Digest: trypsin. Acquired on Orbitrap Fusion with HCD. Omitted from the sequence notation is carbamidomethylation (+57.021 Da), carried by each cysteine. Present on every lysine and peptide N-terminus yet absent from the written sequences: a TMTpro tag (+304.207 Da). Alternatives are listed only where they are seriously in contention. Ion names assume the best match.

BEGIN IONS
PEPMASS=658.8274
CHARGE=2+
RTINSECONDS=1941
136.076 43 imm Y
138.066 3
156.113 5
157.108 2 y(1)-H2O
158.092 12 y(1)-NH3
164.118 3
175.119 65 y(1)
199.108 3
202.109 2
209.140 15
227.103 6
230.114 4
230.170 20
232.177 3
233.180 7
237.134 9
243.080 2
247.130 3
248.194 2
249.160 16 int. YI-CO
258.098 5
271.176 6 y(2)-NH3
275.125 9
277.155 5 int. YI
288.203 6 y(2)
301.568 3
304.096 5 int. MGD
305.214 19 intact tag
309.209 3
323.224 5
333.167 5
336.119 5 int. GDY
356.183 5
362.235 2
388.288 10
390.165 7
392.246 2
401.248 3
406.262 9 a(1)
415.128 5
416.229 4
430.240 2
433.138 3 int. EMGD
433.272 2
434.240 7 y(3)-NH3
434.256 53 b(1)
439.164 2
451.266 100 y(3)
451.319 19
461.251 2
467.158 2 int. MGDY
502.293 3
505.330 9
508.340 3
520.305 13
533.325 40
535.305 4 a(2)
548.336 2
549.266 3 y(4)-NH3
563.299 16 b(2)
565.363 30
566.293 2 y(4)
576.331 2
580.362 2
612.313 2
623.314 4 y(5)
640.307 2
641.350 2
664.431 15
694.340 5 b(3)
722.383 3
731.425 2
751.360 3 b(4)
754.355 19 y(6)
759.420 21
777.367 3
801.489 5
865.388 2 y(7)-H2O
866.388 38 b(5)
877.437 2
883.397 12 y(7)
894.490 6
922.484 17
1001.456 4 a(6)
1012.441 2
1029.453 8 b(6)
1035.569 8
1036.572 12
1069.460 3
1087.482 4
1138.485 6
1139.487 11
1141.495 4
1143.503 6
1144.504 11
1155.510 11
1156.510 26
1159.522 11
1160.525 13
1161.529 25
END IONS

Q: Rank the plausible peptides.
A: EEMGDYIR
Certainty: 0.99
Probable co-eluting peptide: EVPEYLHHVNK/3 at m/z 658.37, with y(1) = 451.319, b(2) = 533.325, y(2) = 565.363, y(3) = 664.431, b(4) = 759.420, y(4) = 801.489, b(5) = 922.484, b(6) = 1035.569